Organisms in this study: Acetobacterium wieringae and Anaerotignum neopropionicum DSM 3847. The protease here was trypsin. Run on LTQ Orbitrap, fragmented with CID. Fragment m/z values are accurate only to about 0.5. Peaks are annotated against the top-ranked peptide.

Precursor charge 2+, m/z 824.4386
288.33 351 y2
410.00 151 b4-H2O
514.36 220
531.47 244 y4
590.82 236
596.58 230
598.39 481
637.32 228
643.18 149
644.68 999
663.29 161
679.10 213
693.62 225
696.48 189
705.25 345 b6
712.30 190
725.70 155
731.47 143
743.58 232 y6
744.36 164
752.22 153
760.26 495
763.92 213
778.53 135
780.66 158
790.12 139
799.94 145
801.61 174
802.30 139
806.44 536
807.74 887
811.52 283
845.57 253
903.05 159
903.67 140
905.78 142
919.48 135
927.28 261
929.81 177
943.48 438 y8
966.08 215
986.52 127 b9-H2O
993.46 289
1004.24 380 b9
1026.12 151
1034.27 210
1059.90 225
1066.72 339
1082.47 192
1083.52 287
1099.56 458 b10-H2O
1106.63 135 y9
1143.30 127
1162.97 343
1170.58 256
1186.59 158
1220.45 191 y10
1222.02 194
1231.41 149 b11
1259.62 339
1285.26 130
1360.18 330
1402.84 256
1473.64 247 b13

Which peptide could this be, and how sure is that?
DLAQNYISVLNEIR
Probability: 0.99

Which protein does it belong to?
YicC family protein (ACWI_19060, A0A1F2PHA6, Acetobacterium wieringae), residues 82 to 95.

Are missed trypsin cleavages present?
None.